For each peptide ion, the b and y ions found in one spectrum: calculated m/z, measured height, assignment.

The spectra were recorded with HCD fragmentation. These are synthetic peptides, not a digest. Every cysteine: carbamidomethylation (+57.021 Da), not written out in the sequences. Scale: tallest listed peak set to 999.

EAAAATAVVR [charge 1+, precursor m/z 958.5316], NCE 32
m/z: 175.119 Int.: 999 <y1>,
m/z: 829.489 Int.: 546 <y9>,
m/z: 586.283 Int.: 432 <b7>,
m/z: 685.352 Int.: 302 <b8>,
m/z: 272.124 Int.: 246 <b3>,
m/z: 343.161 Int.: 232 <b4>,
m/z: 515.246 Int.: 186 <b6>

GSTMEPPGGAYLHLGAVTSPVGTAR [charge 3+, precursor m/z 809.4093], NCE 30
m/z: 961.018 Int.: 999 <y20(2+)>,
m/z: 912.492 Int.: 211 <y19(2+)>,
m/z: 1015.553 Int.: 178 <y11>,
m/z: 788.426 Int.: 115 <y8>,
m/z: 1128.637 Int.: 85 <y12>,
m/z: 863.965 Int.: 82 <y18(2+)>,
m/z: 600.346 Int.: 70 <y6>,
m/z: 1265.696 Int.: 70 <y13>,
m/z: 246.108 Int.: 46 <b3>,
m/z: 887.495 Int.: 46 <y9>,
m/z: 687.378 Int.: 42 <y7>,
m/z: 958.532 Int.: 33 <y10>,
m/z: 1025.539 Int.: 33 <y21(2+)>,
m/z: 633.352 Int.: 33 <y13(2+)>,
m/z: 506.192 Int.: 32 <b5>,
m/z: 1378.780 Int.: 22 <y14>,
m/z: 175.119 Int.: 21 <y1>,
m/z: 377.149 Int.: 14 <b4>,
m/z: 1091.036 Int.: 12 <b23(2+)>,
m/z: 1091.060 Int.: 12 <y22(2+)>,
m/z: 404.225 Int.: 8 <y4>,
m/z: 835.455 Int.: 7 <y17(2+)>,
m/z: 246.156 Int.: 7 <y2>,
m/z: 300.677 Int.: 6 <y6(2+)>

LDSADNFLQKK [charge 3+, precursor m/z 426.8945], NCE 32
m/z: 525.783 Int.: 999 <y9(2+)>,
m/z: 583.296 Int.: 856 <y10(2+)>,
m/z: 147.113 Int.: 571 <y1>,
m/z: 482.267 Int.: 502 <y8(2+)>,
m/z: 516.350 Int.: 486 <y4>,
m/z: 892.489 Int.: 483 <y7>,
m/z: 229.118 Int.: 428 <b2>,
m/z: 275.208 Int.: 385 <y2>,
m/z: 777.462 Int.: 325 <y6>,
m/z: 446.748 Int.: 325 <y7(2+)>,
m/z: 663.419 Int.: 315 <y5>,
m/z: 403.266 Int.: 268 <y3>,
m/z: 389.235 Int.: 245 <y6(2+)>,
m/z: 963.526 Int.: 157 <y8>

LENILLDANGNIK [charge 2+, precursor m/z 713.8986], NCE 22
m/z: 957.536 Int.: 999 <y9>,
m/z: 844.452 Int.: 939 <y8>,
m/z: 731.368 Int.: 687 <y7>,
m/z: 470.261 Int.: 515 <b4>,
m/z: 357.177 Int.: 490 <b3>,
m/z: 583.345 Int.: 388 <b5>,
m/z: 243.134 Int.: 228 <b2>,
m/z: 1184.663 Int.: 200 <y11>,
m/z: 616.341 Int.: 182 <y6>,
m/z: 696.429 Int.: 170 <b6>,
m/z: 1070.620 Int.: 118 <y10>,
m/z: 592.835 Int.: 112 <y11(2+)>,
m/z: 545.304 Int.: 103 <y5>,
m/z: 431.261 Int.: 67 <y4>,
m/z: 147.113 Int.: 63 <y1>,
m/z: 811.456 Int.: 58 <b7>,
m/z: 260.197 Int.: 34 <y2>,
m/z: 1280.684 Int.: 31 <b12>,
m/z: 882.493 Int.: 26 <b8>,
m/z: 657.357 Int.: 25 <y12(2+)>,
m/z: 1167.600 Int.: 23 <b11>,
m/z: 374.240 Int.: 22 <y3>,
m/z: 996.536 Int.: 16 <b9>,
m/z: 479.272 Int.: 11 <y9(2+)>,
m/z: 1053.557 Int.: 10 <b10>,
m/z: 1313.706 Int.: 9 <y12>,
m/z: 535.814 Int.: 7 <y10(2+)>

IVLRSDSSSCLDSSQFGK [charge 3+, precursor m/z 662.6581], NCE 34
m/z: 768.352 Int.: 999 <y7>,
m/z: 653.325 Int.: 827 <y6>,
m/z: 351.203 Int.: 549 <y3>,
m/z: 881.436 Int.: 547 <y8>,
m/z: 147.113 Int.: 508 <y1>,
m/z: 945.500 Int.: 504 <b9>,
m/z: 1105.531 Int.: 369 <b10>,
m/z: 858.468 Int.: 348 <b8>,
m/z: 204.134 Int.: 340 <y2>,
m/z: 213.160 Int.: 286 <b2>,
m/z: 566.293 Int.: 246 <y5>,
m/z: 887.407 Int.: 227 <y16(2+)>,
m/z: 684.404 Int.: 190 <b6>,
m/z: 771.436 Int.: 186 <b7>,
m/z: 240.134 Int.: 145 <y4(2+)>,
m/z: 482.345 Int.: 86 <b4>,
m/z: 521.237 Int.: 75 <y9(2+)>,
m/z: 473.254 Int.: 70 <b9(2+)>

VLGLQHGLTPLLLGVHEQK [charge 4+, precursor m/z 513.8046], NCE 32
m/z: 697.363 Int.: 999 <y6>,
m/z: 810.447 Int.: 604 <y7>,
m/z: 614.019 Int.: 444 <y17(3+)>,
m/z: 213.160 Int.: 347 <b2>,
m/z: 405.727 Int.: 314 <y7(2+)>,
m/z: 541.273 Int.: 312 <y4>,
m/z: 567.338 Int.: 284 <y10(2+)>,
m/z: 923.531 Int.: 278 <y8>,
m/z: 651.714 Int.: 165 <y18(3+)>,
m/z: 771.444 Int.: 156 <y14(2+)>,
m/z: 349.185 Int.: 140 <y6(2+)>,
m/z: 462.269 Int.: 135 <y8(2+)>,
m/z: 640.341 Int.: 127 <y5>,
m/z: 275.171 Int.: 107 <y2>,
m/z: 404.214 Int.: 95 <y3>,
m/z: 147.113 Int.: 89 <y1>,
m/z: 1133.668 Int.: 75 <y10>,
m/z: 271.140 Int.: 60 <y4(2+)>,
m/z: 919.536 Int.: 58 <b9>,
m/z: 617.861 Int.: 55 <y11(2+)>,
m/z: 702.914 Int.: 52 <y13(2+)>,
m/z: 1036.615 Int.: 49 <y9>,
m/z: 460.272 Int.: 48 <b9(2+)>,
m/z: 270.181 Int.: 46 <b3>,
m/z: 378.561 Int.: 44 <y10(3+)>,
m/z: 514.631 Int.: 42 <y14(3+)>,
m/z: 320.674 Int.: 39 <y5(2+)>,
m/z: 508.798 Int.: 27 <b10(2+)>,
m/z: 889.520 Int.: 27 <b17(2+)>,
m/z: 920.526 Int.: 25 <y17(2+)>,
m/z: 1129.673 Int.: 23 <b11>,
m/z: 518.811 Int.: 22 <y9(2+)>,
m/z: 595.012 Int.: 20 <y16(3+)>,
m/z: 565.340 Int.: 19 <b11(2+)>,
m/z: 557.318 Int.: 17 <y15(3+)>,
m/z: 818.488 Int.: 17 <b8>,
m/z: 674.403 Int.: 17 <y12(2+)>,
m/z: 705.404 Int.: 16 <b7>,
m/z: 550.335 Int.: 15 <b16(3+)>,
m/z: 412.243 Int.: 14 <y11(3+)>,
m/z: 1234.715 Int.: 9 <y11>,
m/z: 383.265 Int.: 8 <b4>,
m/z: 648.383 Int.: 7 <b6>,
m/z: 621.882 Int.: 7 <b12(2+)>,
m/z: 353.206 Int.: 5 <b7(2+)>,
m/z: 835.473 Int.: 5 <y15(2+)>,
m/z: 1404.821 Int.: 4 <y13>,
m/z: 409.748 Int.: 4 <b8(2+)>,
m/z: 181.096 Int.: 4 <y4(3+)>,
m/z: 1242.757 Int.: 4 <b12>,
m/z: 1412.862 Int.: 4 <b14>,
m/z: 892.015 Int.: 3 <y16(2+)>,
m/z: 1347.799 Int.: 3 <y12>

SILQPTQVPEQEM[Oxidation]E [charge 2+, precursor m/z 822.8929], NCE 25
m/z: 778.292 Int.: 999 <y6>,
m/z: 867.493 Int.: 280 <b8>,
m/z: 1203.520 Int.: 265 <y10>,
m/z: 201.123 Int.: 177 <b2>,
m/z: 877.361 Int.: 155 <y7>,
m/z: 314.207 Int.: 132 <b3>,
m/z: 295.096 Int.: 129 <y2>,
m/z: 442.266 Int.: 115 <b4>,
m/z: 768.425 Int.: 80 <b7>,
m/z: 424.138 Int.: 45 <y3>,
m/z: 552.197 Int.: 41 <y4>,
m/z: 640.366 Int.: 29 <b6>,
m/z: 148.060 Int.: 28 <y1>,
m/z: 1350.690 Int.: 23 <b12>,
m/z: 1221.647 Int.: 21 <b11>,
m/z: 1331.578 Int.: 20 <y11>,
m/z: 1005.419 Int.: 17 <y8>,
m/z: 1093.589 Int.: 17 <b10>,
m/z: 539.319 Int.: 12 <b5>

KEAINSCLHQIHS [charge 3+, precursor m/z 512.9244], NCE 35
m/z: 243.109 Int.: 999 <y2>,
m/z: 591.290 Int.: 647 <b10(2+)>,
m/z: 621.310 Int.: 515 <y5>,
m/z: 548.254 Int.: 405 <y9(2+)>,
m/z: 484.251 Int.: 371 <y4>,
m/z: 640.314 Int.: 370 <y11(2+)>,
m/z: 106.050 Int.: 366 <y1>,
m/z: 311.159 Int.: 334 <y5(2+)>,
m/z: 527.261 Int.: 310 <b9(2+)>,
m/z: 704.836 Int.: 295 <y12(2+)>,
m/z: 356.193 Int.: 239 <y3>,
m/z: 604.796 Int.: 210 <y10(2+)>,
m/z: 258.145 Int.: 200 <b2>,
m/z: 491.232 Int.: 188 <y8(2+)>,
m/z: 1095.500 Int.: 187 <y9>,
m/z: 647.832 Int.: 182 <b11(2+)>,
m/z: 329.182 Int.: 156 <b3>,
m/z: 734.394 Int.: 154 <y6>,
m/z: 981.457 Int.: 134 <y8>,
m/z: 442.266 Int.: 128 <b4>,
m/z: 643.341 Int.: 108 <b6>,
m/z: 322.174 Int.: 101 <b6(2+)>,
m/z: 894.425 Int.: 92 <y7>,
m/z: 447.716 Int.: 90 <y7(2+)>,
m/z: 1053.515 Int.: 85 <b9>,
m/z: 556.309 Int.: 83 <b5>,
m/z: 803.372 Int.: 79 <b7>,
m/z: 367.701 Int.: 74 <y6(2+)>,
m/z: 916.456 Int.: 74 <b8>,
m/z: 278.658 Int.: 31 <b5(2+)>,
m/z: 402.189 Int.: 9 <b7(2+)>

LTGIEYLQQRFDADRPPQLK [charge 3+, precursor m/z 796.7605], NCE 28
m/z: 1087.571 Int.: 999 <y18(2+)>,
m/z: 1002.518 Int.: 833 <y16(2+)>,
m/z: 937.997 Int.: 447 <y15(2+)>,
m/z: 1138.095 Int.: 329 <y19(2+)>,
m/z: 215.139 Int.: 290 <b2>,
m/z: 856.466 Int.: 222 <y14(2+)>,
m/z: 799.924 Int.: 185 <y13(2+)>,
m/z: 272.160 Int.: 119 <b3>,
m/z: 1059.061 Int.: 108 <y17(2+)>,
m/z: 369.735 Int.: 94 <y6(2+)>,
m/z: 462.767 Int.: 89 <y8(2+)>,
m/z: 738.462 Int.: 73 <y6>,
m/z: 1121.584 Int.: 69 <b19(2+)>,
m/z: 735.894 Int.: 69 <y12(2+)>,
m/z: 924.526 Int.: 59 <y8>,
m/z: 385.245 Int.: 59 <b4>,
m/z: 147.113 Int.: 57 <y1>,
m/z: 582.361 Int.: 53 <y5>,
m/z: 1065.042 Int.: 52 <b18(2+)>,
m/z: 514.287 Int.: 48 <b5>,
m/z: 671.865 Int.: 47 <y11(2+)>,
m/z: 260.197 Int.: 33 <y2>,
m/z: 677.350 Int.: 32 <b6>,
m/z: 768.396 Int.: 31 <b13(2+)>,
m/z: 903.960 Int.: 24 <b15(2+)>,
m/z: 1464.748 Int.: 22 <b12>,
m/z: 1039.553 Int.: 20 <y9>,
m/z: 601.830 Int.: 15 <b10(2+)>

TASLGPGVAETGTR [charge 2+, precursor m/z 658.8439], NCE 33
m/z: 887.458 Int.: 999 <y9>,
m/z: 944.480 Int.: 826 <y10>,
m/z: 634.315 Int.: 525 <y6>,
m/z: 444.233 Int.: 461 <y9(2+)>,
m/z: 173.092 Int.: 413 <b2>,
m/z: 260.124 Int.: 354 <b3>,
m/z: 175.119 Int.: 330 <y1>,
m/z: 790.405 Int.: 211 <y8>,
m/z: 1144.596 Int.: 196 <y12>,
m/z: 883.452 Int.: 157 <b10>,
m/z: 472.743 Int.: 126 <y10(2+)>,
m/z: 563.278 Int.: 115 <y5>,
m/z: 373.208 Int.: 92 <b4>,
m/z: 434.236 Int.: 89 <y4>

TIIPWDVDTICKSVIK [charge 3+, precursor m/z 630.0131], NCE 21
m/z: 780.908 Int.: 999 <y13(2+)>,
m/z: 837.450 Int.: 507 <y14(2+)>,
m/z: 215.139 Int.: 264 <b2>,
m/z: 328.223 Int.: 102 <b3>,
m/z: 732.382 Int.: 22 <y12(2+)>,
m/z: 639.342 Int.: 5 <y11(2+)>,
m/z: 893.992 Int.: 5 <y15(2+)>,
m/z: 474.781 Int.: 4 <y8(2+)>,
m/z: 581.829 Int.: 2 <y10(2+)>,
m/z: 1063.582 Int.: 2 <y9>,
m/z: 1277.677 Int.: 2 <y11>,
m/z: 147.113 Int.: 2 <y1>,
m/z: 425.276 Int.: 2 <b4>,
m/z: 260.197 Int.: 2 <y2>,
m/z: 948.555 Int.: 2 <y8>,
m/z: 734.423 Int.: 1 <y6>